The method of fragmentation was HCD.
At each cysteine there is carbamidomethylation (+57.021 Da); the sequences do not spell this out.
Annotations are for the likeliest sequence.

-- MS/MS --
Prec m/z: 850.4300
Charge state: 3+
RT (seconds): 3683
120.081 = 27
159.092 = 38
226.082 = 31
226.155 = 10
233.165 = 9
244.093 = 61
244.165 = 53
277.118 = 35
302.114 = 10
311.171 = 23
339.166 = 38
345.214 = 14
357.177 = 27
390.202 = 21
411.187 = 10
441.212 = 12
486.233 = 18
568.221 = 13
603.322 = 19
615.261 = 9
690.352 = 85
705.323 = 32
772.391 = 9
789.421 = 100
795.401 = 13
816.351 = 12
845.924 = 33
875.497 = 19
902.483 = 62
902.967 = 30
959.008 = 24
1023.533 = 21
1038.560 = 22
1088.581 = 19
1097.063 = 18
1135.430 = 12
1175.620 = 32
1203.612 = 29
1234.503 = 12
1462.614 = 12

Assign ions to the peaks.
y2 +PK 244.17
y3 +T 345.21
y8 875.50
y9 +Y 1038.56
y10 +H 1175.62
y14^2 795.40
y15^2 +T 845.92
y17^2 +II 959.01
y18^2 +E 1023.53
y19^2 +F 1097.06
b2 +EN 244.09
b3 +L 357.18
y2-H2O 226.16
b2-H2O 226.08
b3-H2O 339.17
b4-H2O 486.23
FE internal 277.12
LFE internal 390.20
imm(F) 120.08

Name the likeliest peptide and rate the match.
ENLFEIITADEVHYFLQAATPK
Match confidence: 90%
Runners-up: none in contention